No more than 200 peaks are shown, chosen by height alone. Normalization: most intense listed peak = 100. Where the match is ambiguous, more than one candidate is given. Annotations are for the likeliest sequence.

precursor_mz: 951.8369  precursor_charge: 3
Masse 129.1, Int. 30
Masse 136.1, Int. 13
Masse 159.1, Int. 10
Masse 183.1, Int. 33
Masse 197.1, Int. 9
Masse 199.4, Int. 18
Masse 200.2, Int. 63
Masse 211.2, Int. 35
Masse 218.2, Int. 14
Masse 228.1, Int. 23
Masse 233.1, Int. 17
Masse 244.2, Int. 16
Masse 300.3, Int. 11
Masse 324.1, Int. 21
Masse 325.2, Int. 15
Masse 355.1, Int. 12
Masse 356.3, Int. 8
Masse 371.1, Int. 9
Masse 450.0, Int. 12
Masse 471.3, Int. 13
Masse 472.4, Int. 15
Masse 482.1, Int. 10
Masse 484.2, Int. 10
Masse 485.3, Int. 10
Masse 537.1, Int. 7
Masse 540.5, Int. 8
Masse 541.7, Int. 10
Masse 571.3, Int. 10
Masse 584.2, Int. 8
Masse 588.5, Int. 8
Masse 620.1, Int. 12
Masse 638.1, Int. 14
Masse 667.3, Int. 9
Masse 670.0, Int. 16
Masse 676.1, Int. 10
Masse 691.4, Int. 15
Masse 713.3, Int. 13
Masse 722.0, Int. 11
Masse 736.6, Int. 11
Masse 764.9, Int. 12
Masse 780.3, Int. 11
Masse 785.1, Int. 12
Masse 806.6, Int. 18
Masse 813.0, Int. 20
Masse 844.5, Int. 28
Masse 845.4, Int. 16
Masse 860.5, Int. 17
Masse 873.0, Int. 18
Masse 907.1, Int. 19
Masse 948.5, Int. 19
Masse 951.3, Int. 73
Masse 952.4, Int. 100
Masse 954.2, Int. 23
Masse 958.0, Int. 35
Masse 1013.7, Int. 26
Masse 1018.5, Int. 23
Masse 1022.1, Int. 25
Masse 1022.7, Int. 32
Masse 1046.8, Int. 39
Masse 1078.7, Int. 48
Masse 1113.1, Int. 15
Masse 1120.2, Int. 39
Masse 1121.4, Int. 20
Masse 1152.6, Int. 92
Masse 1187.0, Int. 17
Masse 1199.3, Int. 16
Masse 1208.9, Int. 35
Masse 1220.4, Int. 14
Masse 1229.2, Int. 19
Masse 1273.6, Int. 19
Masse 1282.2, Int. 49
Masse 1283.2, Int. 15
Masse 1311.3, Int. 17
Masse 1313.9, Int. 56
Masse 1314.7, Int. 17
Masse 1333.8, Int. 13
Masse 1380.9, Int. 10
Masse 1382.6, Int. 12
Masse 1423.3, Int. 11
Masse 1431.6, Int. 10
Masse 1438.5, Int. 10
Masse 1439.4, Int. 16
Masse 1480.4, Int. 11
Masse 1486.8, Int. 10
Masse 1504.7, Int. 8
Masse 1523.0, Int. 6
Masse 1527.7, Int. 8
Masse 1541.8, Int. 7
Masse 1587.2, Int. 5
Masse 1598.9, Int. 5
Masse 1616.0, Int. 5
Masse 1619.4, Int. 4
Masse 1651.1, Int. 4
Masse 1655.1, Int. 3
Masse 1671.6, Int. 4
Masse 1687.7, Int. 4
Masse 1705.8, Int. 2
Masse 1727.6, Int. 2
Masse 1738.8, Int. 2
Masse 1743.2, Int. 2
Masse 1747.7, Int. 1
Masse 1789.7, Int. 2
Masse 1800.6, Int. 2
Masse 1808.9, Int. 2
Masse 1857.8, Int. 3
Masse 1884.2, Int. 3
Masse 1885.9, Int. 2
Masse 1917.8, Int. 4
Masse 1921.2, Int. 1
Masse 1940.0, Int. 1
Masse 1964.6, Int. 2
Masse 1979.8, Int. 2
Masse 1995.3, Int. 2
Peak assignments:
218.2 y2 +AK
540.5 y10++
1382.6 y13 +M[Oxidation]VG
1687.7 y16 +TGF
844.5 y16++
958.0 y18++ +NI
1022.1 y19++ +Q
1078.7 y20++ +L
1208.9 y22++ +IF
1313.9 y24++ +PL
228.1 b2 +NI
736.6 b13++
129.1 y1-H2O
211.2 b2-NH3
200.2 a2 or y2-H2O
136.1 imm Y
Best match: NIPLIFLQNITGFM[Oxidation]VGRDYEAGGIAK (fairly high, 90%)
Modified residues: oxidation on M14; Molecular formula: C130H205N33O37S; Calculated mass: 2852.4895 Da; Mass error: -0.2 ppm; Explained intensity: 24%; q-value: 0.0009; Measured neutral mass: 2852.489 Da; Stretches of unproven order: N1-I2, P3-L4, I5-F6, N9-I10, T11-F13, M14-G16, R17-I24, A25-K26

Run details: The sample analysed here came from Xenopus laevis. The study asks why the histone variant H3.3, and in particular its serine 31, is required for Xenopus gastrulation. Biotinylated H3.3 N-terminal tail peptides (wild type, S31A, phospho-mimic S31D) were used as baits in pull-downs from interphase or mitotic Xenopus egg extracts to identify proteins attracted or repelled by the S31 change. Sample details: material: egg extract; extract: biotinylated H3.3 N-terminal tail peptide pull-down, streptavidin beads. Proteins were subjected to digestion with trypsin. Tandem mass spectra were obtained on Orbitrap Fusion by means of HCD fragmentation. Expect fragment mass errors of up to 0.5 m/z.